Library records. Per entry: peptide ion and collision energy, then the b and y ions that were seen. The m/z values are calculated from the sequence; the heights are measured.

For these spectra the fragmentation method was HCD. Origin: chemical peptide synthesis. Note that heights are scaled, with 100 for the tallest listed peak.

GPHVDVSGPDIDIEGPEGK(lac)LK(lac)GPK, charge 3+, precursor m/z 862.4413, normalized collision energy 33
147.113 33 y1
155.081 21 b2
244.166 18 y2
292.140 6 b3
301.187 68 y3
391.209 13 b4
481.222 22 b10(2+)
501.303 41 y4
506.236 17 b5
549.314 55 y9(2+)
577.824 31 y10(2+)
595.278 21 b12(2+)
605.304 35 b6
614.387 27 y5
692.336 25 b7
749.358 27 b8
814.503 14 y6
871.525 63 y7
961.437 46 b10
1000.567 24 y8
1074.521 20 b11
1097.620 73 y9
1154.642 100 y10
1189.548 62 b12
1283.684 57 y11
1302.632 15 b13
1396.768 9 y12
1431.675 12 b14
1488.697 10 b15
1511.795 9 y13

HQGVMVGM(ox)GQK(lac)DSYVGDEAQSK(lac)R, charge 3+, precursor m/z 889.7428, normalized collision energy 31
175.119 48 y1
266.125 7 b2
375.235 5 y2
422.215 18 b4
428.694 9 b8(2+)
462.267 43 y3
553.255 15 b5
590.326 13 y4
621.292 29 b11(2+)
652.324 45 b6
656.312 2 y11(2+)
661.363 28 y5
709.345 18 b7
713.826 13 y12(2+)
790.405 12 y6
813.884 10 y13(2+)
856.380 6 b8
905.432 11 y7
962.454 100 y8
1003.933 8 b18(2+)
1041.460 9 b10
1061.522 26 y9
1146.997 10 b21(2+)
1201.552 5 y21(2+)
1224.585 35 y10
1241.577 12 b11
1265.581 4 y22(2+)
1311.618 2 y11
1426.645 17 y12
1626.761 8 y13

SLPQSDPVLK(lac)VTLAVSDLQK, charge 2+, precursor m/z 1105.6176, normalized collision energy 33
147.113 12 y1
201.123 11 b2
275.171 22 y2
298.176 5 b3
388.255 22 y3
426.235 5 b4
503.282 21 y4
513.267 4 b5
569.311 5 b10(2+)
590.314 68 y5
628.294 4 b6
689.383 42 y6
760.420 66 y7
761.430 20 b14(2+)
791.974 7 y14(2+)
824.415 7 b8
873.504 27 y8
937.499 28 b9
974.552 86 y9
1005.560 33 y18(2+)
1073.620 77 y10
1137.615 9 b10
1273.736 61 y11
1386.820 48 y12
1485.889 8 y13
1521.852 2 b14
1582.941 100 y14
1697.968 16 y15
1785.000 22 y16

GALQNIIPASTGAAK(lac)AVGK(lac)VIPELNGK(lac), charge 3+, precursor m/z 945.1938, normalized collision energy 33
110.071 1 y1(2+)
129.066 1 b2
242.150 10 b3
365.193 2 y6(2+)
370.208 3 b4
484.251 5 b5
571.327 1 y9(2+)
597.336 19 b6
632.325 3 y5
710.420 13 b7
729.378 100 y6
842.462 23 y7
878.509 1 b9
941.530 13 y8
965.541 1 b10
1062.581 2 y20(2+)
1066.589 1 b11
1123.611 1 b12
1141.646 5 y9
1194.648 1 b13
1198.668 24 y10
1265.685 3 b14
1296.716 1 y24(2+)
1297.736 8 y11
1368.773 7 y12
1465.801 1 b15
1536.838 1 b16
1568.889 3 y13
1635.906 1 b17
1639.927 1 y14
1710.964 1 y15
1767.985 1 y16

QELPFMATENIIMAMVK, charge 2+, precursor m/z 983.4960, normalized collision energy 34
147.113 11 y1
246.181 14 y2
258.108 100 b2
371.193 63 b3
377.222 13 y3
448.259 21 y4
468.245 2 b4
579.299 31 y5
692.383 24 y6
798.403 6 y14(2+)
805.467 6 y7
919.510 12 y8
1048.553 12 y9
1149.601 32 y10
1220.638 40 y11
1351.678 30 y12
1498.747 9 y13
1595.799 38 y14

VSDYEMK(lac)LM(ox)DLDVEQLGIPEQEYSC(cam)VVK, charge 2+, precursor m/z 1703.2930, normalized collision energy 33
246.181 30 y2
594.241 59 b5
925.397 100 b7
1038.481 45 b8
1408.678 64 y12